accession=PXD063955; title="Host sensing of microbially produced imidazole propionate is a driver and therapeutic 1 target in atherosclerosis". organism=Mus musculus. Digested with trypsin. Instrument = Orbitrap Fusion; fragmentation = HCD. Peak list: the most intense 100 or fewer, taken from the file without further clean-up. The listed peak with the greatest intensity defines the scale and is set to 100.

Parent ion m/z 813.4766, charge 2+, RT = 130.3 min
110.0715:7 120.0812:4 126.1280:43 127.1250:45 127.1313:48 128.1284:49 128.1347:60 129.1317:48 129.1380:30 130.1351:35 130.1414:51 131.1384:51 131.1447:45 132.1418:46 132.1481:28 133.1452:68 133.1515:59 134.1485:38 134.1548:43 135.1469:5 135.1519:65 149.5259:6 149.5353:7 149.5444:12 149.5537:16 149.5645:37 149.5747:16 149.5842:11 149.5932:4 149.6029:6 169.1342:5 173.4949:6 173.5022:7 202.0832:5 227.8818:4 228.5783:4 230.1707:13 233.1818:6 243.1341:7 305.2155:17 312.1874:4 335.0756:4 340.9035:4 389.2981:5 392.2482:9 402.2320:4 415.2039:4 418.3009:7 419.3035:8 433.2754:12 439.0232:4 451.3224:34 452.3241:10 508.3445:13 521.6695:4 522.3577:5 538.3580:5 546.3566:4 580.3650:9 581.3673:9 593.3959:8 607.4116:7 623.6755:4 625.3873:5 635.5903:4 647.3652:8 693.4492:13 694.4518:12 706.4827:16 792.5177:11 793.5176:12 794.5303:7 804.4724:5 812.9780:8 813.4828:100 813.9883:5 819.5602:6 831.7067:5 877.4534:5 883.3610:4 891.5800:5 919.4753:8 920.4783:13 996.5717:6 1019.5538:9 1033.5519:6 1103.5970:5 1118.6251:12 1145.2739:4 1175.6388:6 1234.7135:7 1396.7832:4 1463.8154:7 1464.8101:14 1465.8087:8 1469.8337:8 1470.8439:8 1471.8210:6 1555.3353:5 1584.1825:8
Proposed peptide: (+304.21)-SPSAC(+57.02)LVVGK(+304.21)
P(correct): 90%
Next best: nothing close
Mods: a TMTpro tag on the N-terminus, carbamidomethylation on C5 and a TMTpro tag on K10
Elemental formula: C59[13C]14H126N14[15N]4O20S
Explained intensity: 70%
Taxon: Mus musculus
Precursor neutral mass: 1624.939 Da
Stretches of unproven order: P2-A4
Peak labels:
| m/z | ion |
|---|---|
| 451.32 | y1 |
| 508.34 | y2 |
| 607.41 | y3 |
| 706.48 | y4 |
| 819.56 | y5 |
| 1234.71 | y9 |
| 392.25 | b1 |
| 647.37 | b4 |
| 920.48 | b6 |
| 1019.55 | b7 |
| 1118.63 | b8 |
| 1175.64 | b9 |
| 804.47 | parent-H2O++ |
| 813.48 | parent++ |
| 305.22 | whole tag |
| 126.13 | reporter |
| 127.13 | reporter |
| 127.13 | reporter |
| 128.13 | reporter |
| 128.13 | reporter |
| 129.13 | reporter |
| 129.14 | reporter |
| 130.14 | reporter |
| 130.14 | reporter |
| 131.14 | reporter |
| 131.14 | reporter |
| 132.14 | reporter |
| 132.15 | reporter |
| 133.15 | reporter |
| 133.15 | reporter |
| 134.15 | reporter |
| 134.15 | reporter |
| 135.15 | reporter |
| 135.15 | reporter |
| 452.32 | y1 iso1 |
| 813.99 | parent++ iso1 |